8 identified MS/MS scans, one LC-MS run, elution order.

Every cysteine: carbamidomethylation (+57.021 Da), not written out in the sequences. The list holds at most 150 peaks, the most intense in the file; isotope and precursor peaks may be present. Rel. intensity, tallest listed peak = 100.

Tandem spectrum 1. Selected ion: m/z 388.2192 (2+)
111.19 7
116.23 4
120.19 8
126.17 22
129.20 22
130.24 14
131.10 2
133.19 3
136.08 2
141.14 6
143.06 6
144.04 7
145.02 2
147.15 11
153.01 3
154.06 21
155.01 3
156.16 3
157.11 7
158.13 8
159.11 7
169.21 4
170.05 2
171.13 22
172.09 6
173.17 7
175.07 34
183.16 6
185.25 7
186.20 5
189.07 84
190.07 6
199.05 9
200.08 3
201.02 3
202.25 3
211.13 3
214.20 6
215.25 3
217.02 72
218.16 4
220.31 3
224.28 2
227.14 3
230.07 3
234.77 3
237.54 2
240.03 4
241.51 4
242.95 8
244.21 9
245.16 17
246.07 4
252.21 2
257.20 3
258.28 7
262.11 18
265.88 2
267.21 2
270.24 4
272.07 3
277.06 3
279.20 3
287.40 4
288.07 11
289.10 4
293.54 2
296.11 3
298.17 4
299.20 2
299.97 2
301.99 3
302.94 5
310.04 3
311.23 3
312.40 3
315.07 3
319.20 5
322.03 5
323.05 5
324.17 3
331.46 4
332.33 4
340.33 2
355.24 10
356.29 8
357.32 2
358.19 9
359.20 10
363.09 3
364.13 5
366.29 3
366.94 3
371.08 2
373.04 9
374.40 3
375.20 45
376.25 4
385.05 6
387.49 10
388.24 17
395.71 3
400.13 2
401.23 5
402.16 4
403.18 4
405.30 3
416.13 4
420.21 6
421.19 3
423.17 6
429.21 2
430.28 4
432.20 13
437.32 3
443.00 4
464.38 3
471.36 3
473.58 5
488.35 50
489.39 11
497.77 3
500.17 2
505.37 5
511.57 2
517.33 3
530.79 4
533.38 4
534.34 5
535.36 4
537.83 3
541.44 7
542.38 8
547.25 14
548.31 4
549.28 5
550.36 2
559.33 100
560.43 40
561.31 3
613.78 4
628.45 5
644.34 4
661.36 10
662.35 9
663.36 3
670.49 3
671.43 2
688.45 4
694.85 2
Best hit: SEALLSR
Confidence: 0.99
Chemical formula: C32H58N10O12
Error: +0.4 ppm
Intensity explained: 42%
Cleavages seen: 5 of 6
Measured neutral mass: 774.424 Da
What each peak is: 175.07 = y1; 189.07 = a2; 199.05 = b2-H2O; 217.02 = b2; 245.16 = y2-NH3 or y4++; 262.11 = y2; 288.07 = b3; 358.19 = y3-NH3; 375.20 = y3; 376.25 = y3 isotope; 401.23 = b4; 488.35 = y4; 489.39 = y4 isotope; 559.33 = y5; 560.43 = y5 isotope

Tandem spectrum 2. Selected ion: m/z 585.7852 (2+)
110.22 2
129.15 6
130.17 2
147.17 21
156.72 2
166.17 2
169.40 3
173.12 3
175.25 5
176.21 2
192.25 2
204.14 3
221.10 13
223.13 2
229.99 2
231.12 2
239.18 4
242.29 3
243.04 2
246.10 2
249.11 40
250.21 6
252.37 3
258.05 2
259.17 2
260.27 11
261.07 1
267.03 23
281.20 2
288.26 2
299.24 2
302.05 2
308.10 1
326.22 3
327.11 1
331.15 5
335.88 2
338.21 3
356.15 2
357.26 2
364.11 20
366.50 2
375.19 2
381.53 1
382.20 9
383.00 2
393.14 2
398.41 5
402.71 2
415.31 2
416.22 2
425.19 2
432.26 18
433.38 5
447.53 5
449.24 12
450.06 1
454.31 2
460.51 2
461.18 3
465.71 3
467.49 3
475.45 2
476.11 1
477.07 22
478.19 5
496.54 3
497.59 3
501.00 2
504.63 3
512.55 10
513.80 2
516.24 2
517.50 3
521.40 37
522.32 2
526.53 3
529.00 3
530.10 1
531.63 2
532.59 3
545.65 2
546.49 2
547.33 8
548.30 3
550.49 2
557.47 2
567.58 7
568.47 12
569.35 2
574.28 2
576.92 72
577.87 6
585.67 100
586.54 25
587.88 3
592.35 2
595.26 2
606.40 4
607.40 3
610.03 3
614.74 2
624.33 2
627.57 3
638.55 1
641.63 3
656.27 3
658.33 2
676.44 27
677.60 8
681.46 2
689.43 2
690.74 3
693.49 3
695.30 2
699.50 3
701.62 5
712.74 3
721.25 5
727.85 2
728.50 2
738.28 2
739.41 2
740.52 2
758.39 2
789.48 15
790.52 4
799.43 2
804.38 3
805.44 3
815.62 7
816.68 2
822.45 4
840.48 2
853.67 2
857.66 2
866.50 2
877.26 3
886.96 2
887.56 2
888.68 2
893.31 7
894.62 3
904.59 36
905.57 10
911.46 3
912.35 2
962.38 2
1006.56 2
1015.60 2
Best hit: EHDIEDTALK
Confidence: 0.99
Chemical formula: C49H79N13O20
Error: -0.5 ppm
Intensity explained: 44%
Cleavages seen: 9 of 9
Measured neutral mass: 1169.556 Da
What each peak is: 110.22 = imm H; 129.15 = y1-H2O; 147.17 = y1; 239.18 = a2; 249.11 = b2-H2O; 260.27 = y2; 267.03 = b2; 364.11 = b3-H2O; 382.20 = b3; 415.31 = y4-NH3; 432.26 = y4; 433.38 = y4 isotope; 521.40 = y9++; 547.33 = y5; 548.30 = y5 isotope; 576.92 = prec-H2O++; 624.33 = b5; 676.44 = y6; 677.60 = y6 isotope; 789.48 = y7; 790.52 = y7 isotope; 840.48 = b7; 904.59 = y8; 905.57 = y8 isotope; 911.46 = b8

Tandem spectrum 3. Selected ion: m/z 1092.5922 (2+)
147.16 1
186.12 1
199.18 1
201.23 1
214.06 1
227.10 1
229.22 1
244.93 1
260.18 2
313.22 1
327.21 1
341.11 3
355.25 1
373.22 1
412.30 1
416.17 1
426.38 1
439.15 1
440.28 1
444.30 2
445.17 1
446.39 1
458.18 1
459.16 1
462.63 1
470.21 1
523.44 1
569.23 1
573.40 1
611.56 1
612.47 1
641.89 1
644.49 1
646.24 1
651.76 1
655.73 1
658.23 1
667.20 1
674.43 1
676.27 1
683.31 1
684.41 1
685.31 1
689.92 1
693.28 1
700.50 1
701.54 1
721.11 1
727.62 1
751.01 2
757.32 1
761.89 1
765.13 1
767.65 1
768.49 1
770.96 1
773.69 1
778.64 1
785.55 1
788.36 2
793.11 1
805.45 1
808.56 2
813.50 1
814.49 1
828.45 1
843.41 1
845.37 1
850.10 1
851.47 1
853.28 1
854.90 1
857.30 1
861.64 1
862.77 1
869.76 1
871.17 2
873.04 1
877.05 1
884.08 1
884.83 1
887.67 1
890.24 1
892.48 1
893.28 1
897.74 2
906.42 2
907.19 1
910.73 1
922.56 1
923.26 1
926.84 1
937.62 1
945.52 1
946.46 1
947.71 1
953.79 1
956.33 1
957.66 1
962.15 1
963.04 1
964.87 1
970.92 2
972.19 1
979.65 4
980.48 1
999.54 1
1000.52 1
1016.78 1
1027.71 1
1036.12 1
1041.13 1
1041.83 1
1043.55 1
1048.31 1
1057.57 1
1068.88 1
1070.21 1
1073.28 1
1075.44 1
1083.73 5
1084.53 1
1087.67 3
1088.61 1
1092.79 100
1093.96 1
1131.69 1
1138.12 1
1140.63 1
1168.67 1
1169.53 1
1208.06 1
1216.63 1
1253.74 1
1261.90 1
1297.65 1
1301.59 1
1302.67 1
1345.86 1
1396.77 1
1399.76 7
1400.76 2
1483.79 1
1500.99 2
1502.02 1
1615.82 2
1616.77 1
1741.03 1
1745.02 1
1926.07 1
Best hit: ILNVEDTPSKAEVSGAEALLK
Confidence: 0.99
Chemical formula: C95H162N24O34
Error: +0.6 ppm
Intensity explained: 29%
Cleavages seen: 19 of 20
Measured neutral mass: 2183.170 Da
What each peak is: 147.16 = y1; 199.18 = a2; 227.10 = b2; 260.18 = y2; 313.22 = a3; 341.11 = b3; 355.25 = y3-H2O; 373.22 = y3; 412.30 = a4; 426.38 = y4-H2O; 440.28 = b4; 444.30 = y4; 445.17 = y4 isotope; 569.23 = b5; 573.40 = y5; 644.49 = y6; 651.76 = y13++; 667.20 = b6-NH3; 683.31 = y7-H2O; 684.41 = b6; 685.31 = b6 isotope; 700.50 = y14++; 701.54 = y7; 751.01 = y15++; 757.32 = a7; 785.55 = b7; 788.36 = y8; 808.56 = y16++; 873.04 = y17++; 887.67 = y9; 922.56 = y18++; 979.65 = y19++; 999.54 = y10-NH3; 1000.52 = y10-NH3 isotope; 1016.78 = y10; 1036.12 = y20++; 1083.73 = prec-H2O++; 1087.67 = y11; 1088.61 = y11 isotope; 1168.67 = b11; 1297.65 = b12; 1396.77 = b13; 1399.76 = y14; 1400.76 = y14 isotope; 1500.99 = y15; 1502.02 = y15 isotope; 1615.82 = y16; 1616.77 = y16 isotope; 1741.03 = b17; 1745.02 = y17

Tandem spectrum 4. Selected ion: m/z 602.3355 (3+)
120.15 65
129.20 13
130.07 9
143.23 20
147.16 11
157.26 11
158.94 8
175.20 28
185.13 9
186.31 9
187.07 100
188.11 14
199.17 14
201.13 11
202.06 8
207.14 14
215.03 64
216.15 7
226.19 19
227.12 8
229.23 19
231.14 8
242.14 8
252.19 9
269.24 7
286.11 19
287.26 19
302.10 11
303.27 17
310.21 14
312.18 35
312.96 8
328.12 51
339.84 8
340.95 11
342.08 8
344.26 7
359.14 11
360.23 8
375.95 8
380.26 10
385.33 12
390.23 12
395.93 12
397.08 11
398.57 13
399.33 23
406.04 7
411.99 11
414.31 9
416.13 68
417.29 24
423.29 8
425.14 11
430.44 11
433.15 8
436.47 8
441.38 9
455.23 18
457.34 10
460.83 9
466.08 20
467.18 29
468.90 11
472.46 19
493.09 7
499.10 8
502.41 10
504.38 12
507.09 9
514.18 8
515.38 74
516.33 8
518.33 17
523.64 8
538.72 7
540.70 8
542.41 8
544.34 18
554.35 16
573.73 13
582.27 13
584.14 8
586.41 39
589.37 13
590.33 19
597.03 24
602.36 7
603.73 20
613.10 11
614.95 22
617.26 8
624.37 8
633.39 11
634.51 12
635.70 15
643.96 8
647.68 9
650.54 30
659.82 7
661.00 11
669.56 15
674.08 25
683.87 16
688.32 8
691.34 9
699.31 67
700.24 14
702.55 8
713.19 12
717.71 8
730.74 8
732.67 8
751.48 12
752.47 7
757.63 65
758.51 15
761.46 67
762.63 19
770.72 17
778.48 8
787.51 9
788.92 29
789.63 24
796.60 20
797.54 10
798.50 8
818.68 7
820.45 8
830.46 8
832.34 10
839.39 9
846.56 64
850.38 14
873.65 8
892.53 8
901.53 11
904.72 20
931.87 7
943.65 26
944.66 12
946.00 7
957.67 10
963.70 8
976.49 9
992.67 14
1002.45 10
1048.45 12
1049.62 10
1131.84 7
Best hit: TLLITGGTGSFGNAVIQR
Confidence: 0.99
Chemical formula: C79H133N23O25
Error: +0.2 ppm
Intensity explained: 27%
Cleavages seen: 10 of 17
Measured neutral mass: 1803.985 Da
What each peak is: 120.15 = imm F; 175.20 = y1; 187.07 = a2; 215.03 = b2; 303.27 = y2; 328.12 = b3; 416.13 = y3; 417.29 = y3 isotope; 441.38 = b4; 515.38 = y4; 516.33 = y4 isotope; 542.41 = b5; 586.41 = y5; 757.63 = y7 or b8; 901.53 = b10; 904.72 = y8

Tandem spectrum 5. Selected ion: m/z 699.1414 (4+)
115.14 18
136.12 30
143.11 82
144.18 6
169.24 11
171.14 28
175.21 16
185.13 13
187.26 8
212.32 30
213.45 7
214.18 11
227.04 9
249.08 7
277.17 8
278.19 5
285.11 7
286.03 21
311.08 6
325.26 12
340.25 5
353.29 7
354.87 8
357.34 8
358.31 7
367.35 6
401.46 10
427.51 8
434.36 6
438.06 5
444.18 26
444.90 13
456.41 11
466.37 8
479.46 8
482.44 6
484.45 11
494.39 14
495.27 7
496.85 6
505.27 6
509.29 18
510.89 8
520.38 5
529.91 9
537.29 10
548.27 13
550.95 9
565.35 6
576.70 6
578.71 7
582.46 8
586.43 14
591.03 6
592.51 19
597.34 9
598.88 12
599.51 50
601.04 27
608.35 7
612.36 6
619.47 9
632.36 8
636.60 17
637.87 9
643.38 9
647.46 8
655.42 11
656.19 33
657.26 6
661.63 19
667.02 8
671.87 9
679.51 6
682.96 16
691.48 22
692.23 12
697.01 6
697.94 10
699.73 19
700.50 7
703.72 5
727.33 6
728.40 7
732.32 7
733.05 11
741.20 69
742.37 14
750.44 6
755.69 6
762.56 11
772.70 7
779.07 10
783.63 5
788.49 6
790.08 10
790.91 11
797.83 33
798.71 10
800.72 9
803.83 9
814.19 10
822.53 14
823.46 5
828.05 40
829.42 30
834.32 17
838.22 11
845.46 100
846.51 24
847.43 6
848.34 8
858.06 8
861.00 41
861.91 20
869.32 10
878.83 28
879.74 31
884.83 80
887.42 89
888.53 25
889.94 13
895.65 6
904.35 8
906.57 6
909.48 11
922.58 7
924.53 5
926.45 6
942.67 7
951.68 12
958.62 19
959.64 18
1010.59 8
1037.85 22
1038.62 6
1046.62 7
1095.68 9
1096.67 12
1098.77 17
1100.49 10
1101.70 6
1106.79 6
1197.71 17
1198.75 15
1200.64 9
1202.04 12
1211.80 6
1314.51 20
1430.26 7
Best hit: AAAVLRPSGTLYLVANTHLPYEAPLR
Confidence: 0.99
Chemical formula: C128H205N35O35
Error: +1.0 ppm
Intensity explained: 34%
Cleavages seen: 16 of 25
Measured neutral mass: 2792.536 Da
What each peak is: 115.14 = a2; 136.12 = imm Y; 143.11 = b2; 175.21 = y1; 214.18 = b3; 340.25 = b7++; 367.35 = y3-H2O; 456.41 = y4; 565.35 = b6-NH3; 582.46 = b6; 598.88 = y10++; 601.04 = b12++; 656.19 = y11++; 679.51 = b7; 691.48 = y12++; 741.20 = y13++; 797.83 = y14++; 828.05 = y22+++; 845.46 = y7; 846.51 = y7 isotope; 861.00 = y23+++; 884.83 = y24+++; 906.57 = b10-H2O; 924.53 = b10; 958.62 = y8; 1095.68 = y9; 1106.79 = y20++; 1200.64 = b12

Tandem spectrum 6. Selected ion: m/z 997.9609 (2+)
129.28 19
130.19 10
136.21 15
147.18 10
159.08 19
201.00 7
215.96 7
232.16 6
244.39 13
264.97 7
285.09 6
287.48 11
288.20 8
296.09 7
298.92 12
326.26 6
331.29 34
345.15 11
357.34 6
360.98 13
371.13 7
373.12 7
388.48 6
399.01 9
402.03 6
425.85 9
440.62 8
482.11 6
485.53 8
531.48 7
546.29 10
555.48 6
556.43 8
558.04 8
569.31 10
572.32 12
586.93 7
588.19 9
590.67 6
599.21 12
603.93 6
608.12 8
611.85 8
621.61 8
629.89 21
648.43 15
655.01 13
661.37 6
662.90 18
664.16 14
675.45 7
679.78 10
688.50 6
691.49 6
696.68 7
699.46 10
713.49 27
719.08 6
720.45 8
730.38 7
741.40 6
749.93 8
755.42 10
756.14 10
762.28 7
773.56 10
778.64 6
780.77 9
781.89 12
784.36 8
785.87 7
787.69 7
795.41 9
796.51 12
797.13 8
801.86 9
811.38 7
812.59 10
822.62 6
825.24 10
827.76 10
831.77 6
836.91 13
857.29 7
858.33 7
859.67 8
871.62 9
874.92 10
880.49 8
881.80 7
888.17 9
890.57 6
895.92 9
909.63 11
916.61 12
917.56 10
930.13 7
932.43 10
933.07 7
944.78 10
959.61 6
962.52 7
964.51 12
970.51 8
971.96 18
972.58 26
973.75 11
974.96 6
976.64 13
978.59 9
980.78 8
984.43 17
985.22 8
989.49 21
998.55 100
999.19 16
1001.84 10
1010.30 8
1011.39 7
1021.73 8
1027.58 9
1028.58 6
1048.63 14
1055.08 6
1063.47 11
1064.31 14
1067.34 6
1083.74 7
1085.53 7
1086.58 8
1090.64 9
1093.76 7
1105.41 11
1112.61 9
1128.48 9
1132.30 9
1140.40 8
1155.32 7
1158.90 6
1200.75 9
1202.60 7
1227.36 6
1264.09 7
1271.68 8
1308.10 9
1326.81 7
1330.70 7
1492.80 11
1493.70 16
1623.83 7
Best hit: GGTWTYEDLDHFLESPK
Confidence: 0.99
Chemical formula: C91H127N21O30
Error: +0.7 ppm
Intensity explained: 14%
Cleavages seen: 9 of 16
Measured neutral mass: 1993.907 Da
What each peak is: 129.28 = y1-H2O; 136.21 = imm Y; 147.18 = y1; 159.08 = imm W; 244.39 = y2; 331.29 = y3; 648.43 = b6-H2O; 720.45 = y6; 795.41 = b7; 890.57 = y14++; 972.58 = y8; 973.75 = y8 isotope; 1085.53 = y9; 1200.75 = y10; 1492.80 = y12

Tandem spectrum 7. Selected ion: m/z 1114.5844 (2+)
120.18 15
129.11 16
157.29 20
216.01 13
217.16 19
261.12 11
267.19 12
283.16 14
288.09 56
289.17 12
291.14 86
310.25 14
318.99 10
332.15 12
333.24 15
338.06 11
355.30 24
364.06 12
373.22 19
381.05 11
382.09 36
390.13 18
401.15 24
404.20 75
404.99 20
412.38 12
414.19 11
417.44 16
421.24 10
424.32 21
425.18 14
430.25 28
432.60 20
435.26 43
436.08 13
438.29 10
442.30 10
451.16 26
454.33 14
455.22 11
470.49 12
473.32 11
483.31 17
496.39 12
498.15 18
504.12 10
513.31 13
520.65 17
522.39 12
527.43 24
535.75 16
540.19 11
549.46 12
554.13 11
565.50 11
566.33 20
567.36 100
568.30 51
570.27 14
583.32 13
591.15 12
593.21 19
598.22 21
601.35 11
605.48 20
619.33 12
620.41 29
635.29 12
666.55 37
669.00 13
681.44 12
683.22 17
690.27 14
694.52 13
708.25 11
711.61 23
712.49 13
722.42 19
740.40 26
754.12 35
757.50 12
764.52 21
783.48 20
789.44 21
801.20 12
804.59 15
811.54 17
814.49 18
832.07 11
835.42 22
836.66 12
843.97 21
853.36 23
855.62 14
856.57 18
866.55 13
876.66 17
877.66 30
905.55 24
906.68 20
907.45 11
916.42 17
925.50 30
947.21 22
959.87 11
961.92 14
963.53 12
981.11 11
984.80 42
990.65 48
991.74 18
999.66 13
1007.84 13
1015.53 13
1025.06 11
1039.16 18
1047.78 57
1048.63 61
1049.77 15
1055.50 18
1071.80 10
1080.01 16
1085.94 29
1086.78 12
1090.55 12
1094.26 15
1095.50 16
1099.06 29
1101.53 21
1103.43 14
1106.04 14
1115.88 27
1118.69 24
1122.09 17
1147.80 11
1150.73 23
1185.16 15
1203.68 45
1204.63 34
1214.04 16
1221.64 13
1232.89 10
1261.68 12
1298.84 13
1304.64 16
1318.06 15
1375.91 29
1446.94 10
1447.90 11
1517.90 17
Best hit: TDAIFYAAATGVGNPIVYLGSK
Confidence: 0.99
Chemical formula: C103H158N24O31
Error: +0.8 ppm
Intensity explained: 27%
Cleavages seen: 15 of 21
Measured neutral mass: 2227.154 Da
What each peak is: 120.18 = imm F; 129.11 = y1-H2O; 217.16 = b2; 288.09 = b3; 291.14 = y3; 373.22 = a4; 401.15 = b4; 404.20 = y4; 567.36 = y5; 666.55 = y6; 835.42 = b8-H2O; 853.36 = b8; 876.66 = y8; 990.65 = y9; 991.74 = y9 isotope; 1047.78 = y10; 1203.68 = y12; 1204.63 = y12 isotope; 1304.64 = y13; 1375.91 = y14; 1446.94 = y15; 1447.90 = y15 isotope; 1517.90 = y16

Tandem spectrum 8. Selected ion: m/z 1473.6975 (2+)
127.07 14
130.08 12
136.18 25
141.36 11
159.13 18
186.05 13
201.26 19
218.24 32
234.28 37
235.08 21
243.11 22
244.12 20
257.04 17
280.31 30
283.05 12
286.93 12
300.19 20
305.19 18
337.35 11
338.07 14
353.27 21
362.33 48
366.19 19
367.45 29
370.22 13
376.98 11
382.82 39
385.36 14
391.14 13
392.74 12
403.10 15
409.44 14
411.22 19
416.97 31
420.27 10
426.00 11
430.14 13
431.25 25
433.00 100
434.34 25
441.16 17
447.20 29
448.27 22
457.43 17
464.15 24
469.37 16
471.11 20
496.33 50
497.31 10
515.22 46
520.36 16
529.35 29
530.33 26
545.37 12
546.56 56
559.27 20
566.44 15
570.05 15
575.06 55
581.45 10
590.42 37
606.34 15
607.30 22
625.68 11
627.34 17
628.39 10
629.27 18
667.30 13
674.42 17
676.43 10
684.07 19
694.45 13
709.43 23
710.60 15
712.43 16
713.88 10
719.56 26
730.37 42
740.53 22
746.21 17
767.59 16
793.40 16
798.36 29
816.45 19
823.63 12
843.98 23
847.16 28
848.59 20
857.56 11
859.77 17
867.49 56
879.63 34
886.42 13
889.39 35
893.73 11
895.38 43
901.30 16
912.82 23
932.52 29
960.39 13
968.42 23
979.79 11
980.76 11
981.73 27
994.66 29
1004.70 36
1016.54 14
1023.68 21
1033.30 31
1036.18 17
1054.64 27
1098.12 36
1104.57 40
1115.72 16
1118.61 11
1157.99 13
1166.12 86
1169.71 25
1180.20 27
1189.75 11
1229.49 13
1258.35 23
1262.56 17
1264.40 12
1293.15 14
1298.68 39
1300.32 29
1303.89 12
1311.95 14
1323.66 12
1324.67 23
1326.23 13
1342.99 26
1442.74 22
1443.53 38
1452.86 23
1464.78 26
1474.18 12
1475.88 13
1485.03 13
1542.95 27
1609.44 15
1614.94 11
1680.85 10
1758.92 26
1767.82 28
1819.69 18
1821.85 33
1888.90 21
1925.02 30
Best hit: ESSPLSEYEPAESLEGNFLSAYIAGASK
Confidence: 0.90
Chemical formula: C130H196N30O48
Error: -0.5 ppm
Intensity explained: 19%
Cleavages seen: 11 of 27
Measured neutral mass: 2945.380 Da
What each peak is: 130.08 = y1-NH3; 136.18 = imm Y; 234.28 = y2; 305.19 = y3; 362.33 = y4; 433.00 = y5; 496.33 = b5-H2O; 497.31 = b5-H2O isotope; 529.35 = y6-NH3; 546.56 = y6; 709.43 = y7; 712.43 = b7-H2O; 730.37 = b7; 867.49 = y9; 1298.68 = y13; 1464.78 = prec-H2O++; 1819.69 = b17; 1925.02 = y19

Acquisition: organism=Methylorubrum extorquens PA1. The sample: strain: PA1; material: bacterial cells. enzyme=trypsin. MS/MS on Orbitrap Fusion, fragmentation by HCD. Low-resolution MS/MS; allow 0.5 m/z on fragment masses.